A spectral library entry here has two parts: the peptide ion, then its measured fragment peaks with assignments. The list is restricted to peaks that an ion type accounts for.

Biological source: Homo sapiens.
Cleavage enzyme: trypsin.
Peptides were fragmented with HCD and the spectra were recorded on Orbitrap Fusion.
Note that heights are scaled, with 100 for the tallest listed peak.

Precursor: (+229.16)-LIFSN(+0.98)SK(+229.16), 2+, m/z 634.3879
120.081 ... 19 <Imm-F>,
230.170 ... 100 <intact tag>,
315.259 ... 25 <a1>,
343.254 ... 47 <b1>,
376.275 ... 22 <y1>,
428.344 ... 6 <a2>,
456.337 ... 26 <b2>,
463.307 ... 72 <y2>,
575.410 ... 2 <a3>,
578.334 ... 14 <y3>,
603.406 ... 11 <b3>,
665.365 ... 14 <y4>,
690.438 ... 6 <b4>,
805.465 ... 27 <b5>,
812.433 ... 17 <y5>,
925.517 ... 13 <y6>
Match confidence: 0.99

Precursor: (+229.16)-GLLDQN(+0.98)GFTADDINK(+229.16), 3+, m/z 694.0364
120.080 ... 100 <Imm-F>,
145.097 ... 8 <int. TA-CO>,
173.092 ... 11 <int. TA>,
230.170 ... 72 <intact tag>,
231.112 ... 7 <int. FT-H2O>,
244.092 ... 8 <int. DQ>,
249.123 ... 9 <int. FT>,
287.192 ... 5 <b1>,
302.099 ... 6 <int. ADD>,
306.146 ... 4 <int. GFT>,
372.282 ... 6 <a2>,
376.275 ... 55 <y1>,
400.274 ... 31 <b2>,
473.287 ... 9 <y2-NH3>,
485.366 ... 4 <a3>,
490.318 ... 72 <y2>,
513.358 ... 38 <b3>,
603.401 ... 21 <y3>,
628.385 ... 52 <b4>,
718.430 ... 16 <y4>,
756.442 ... 12 <b5>,
871.472 ... 30 <b6>,
904.492 ... 14 <y6>,
928.492 ... 50 <b7>,
1047.566 ... 11 <a8>,
1075.552 ... 9 <b8>
Match confidence: 0.99

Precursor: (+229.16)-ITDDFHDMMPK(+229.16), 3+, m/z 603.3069
120.080 ... 34 <Imm-F>,
230.169 ... 60 <intact tag>,
253.092 ... 18 <int. HD>,
285.134 ... 8 <int. FH>,
315.259 ... 5 <a1>,
343.254 ... 10 <b1>,
376.274 ... 58 <y1>,
384.134 ... 4 <int. HDM>,
400.160 ... 11 <int. DFH>,
473.327 ... 100 <y2>,
479.742 ... 13 <b6²⁺>,
528.251 ... 5 <b7-H2O²⁺>,
537.257 ... 69 <b7²⁺>,
559.325 ... 13 <b3>,
674.353 ... 82 <b4>,
735.399 ... 10 <y4>,
793.429 ... 11 <a5>,
821.424 ... 49 <b5>,
850.438 ... 14 <y5>,
1073.505 ... 4 <b7>
Match confidence: 0.99

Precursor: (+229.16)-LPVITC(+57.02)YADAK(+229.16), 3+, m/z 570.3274
133.043 ... 28 <Imm-C(cam)>,
136.075 ... 87 <Imm-Y>,
169.133 ... 3 <int. PV-CO>,
197.128 ... 9 <int. PV>,
230.169 ... 50 <intact tag>,
262.085 ... 7 <int. TC(+57.02)>,
315.259 ... 12 <a1>,
343.253 ... 48 <b1>,
376.274 ... 44 <y1>,
440.305 ... 7 <b2>,
447.313 ... 52 <y2>,
511.381 ... 8 <a3>,
539.374 ... 100 <b3>,
562.338 ... 38 <y3>,
615.362 ... 6 <y4-H2O>,
624.464 ... 5 <a4>,
633.375 ... 40 <y4>,
652.456 ... 36 <b4>,
735.500 ... 16 <b5-H2O>,
753.498 ... 15 <b5>,
796.435 ... 15 <y5>,
913.534 ... 10 <b6>
Match confidence: 0.99